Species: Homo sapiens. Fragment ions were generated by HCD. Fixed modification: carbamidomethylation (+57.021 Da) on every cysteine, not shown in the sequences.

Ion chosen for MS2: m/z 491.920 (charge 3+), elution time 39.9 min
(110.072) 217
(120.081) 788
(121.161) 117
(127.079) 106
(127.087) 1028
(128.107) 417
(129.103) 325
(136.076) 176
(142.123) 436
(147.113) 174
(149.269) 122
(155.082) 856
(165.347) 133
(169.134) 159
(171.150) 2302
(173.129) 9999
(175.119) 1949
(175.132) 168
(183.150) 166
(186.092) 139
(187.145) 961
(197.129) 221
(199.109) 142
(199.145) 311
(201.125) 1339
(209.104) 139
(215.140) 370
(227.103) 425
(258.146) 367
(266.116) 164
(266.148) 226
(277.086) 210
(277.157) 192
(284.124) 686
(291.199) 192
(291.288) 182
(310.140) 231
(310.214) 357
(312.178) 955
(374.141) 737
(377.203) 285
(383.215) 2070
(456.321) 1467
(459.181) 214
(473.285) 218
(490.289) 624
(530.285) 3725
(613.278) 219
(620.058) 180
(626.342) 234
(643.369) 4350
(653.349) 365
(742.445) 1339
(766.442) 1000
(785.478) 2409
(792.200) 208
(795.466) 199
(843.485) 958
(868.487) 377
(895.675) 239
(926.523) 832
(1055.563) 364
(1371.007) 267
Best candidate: SLGPEM[+15.9949]TVLFAHR (strong, 90%)
PTMs: oxidation on M6; Elemental formula: C65H104N18O19S; Order not shown by the fragments: S1-L2, P4-M6
Identified fragments: {"175.12": "y1 +R", "312.18": "y2 +H", "383.22": "y3 +A", "530.29": "y4 +F", "643.37": "y5 +L", "742.45": "y6 +V", "843.49": "y7 +T", "201.13": "b2 +SL", "258.15": "b3 +G", "626.34": "y5-NH3", "926.52": "y8-CH4SO", "1055.56": "y9-CH4SO", "173.13": "a2", "127.09": "int(GP-CO)", "155.08": "int(GP)", "199.11": "int(PE-CO)", "209.10": "int(AH)", "227.10": "int(PE)", "266.12": "int(GPE-H2O)", "277.09": "int(EM[+15.9949])", "284.12": "int(GPE)", "374.14": "int(PEM[+15.9949])", "110.07": "Imm-H", "120.08": "Imm-F"}
Probable co-eluting peptide: ITLYLTEK (2+, m/z 490.79): y1 147.11, b2 215.14, y3 377.20, y4 490.29, y5 653.35, y6 766.44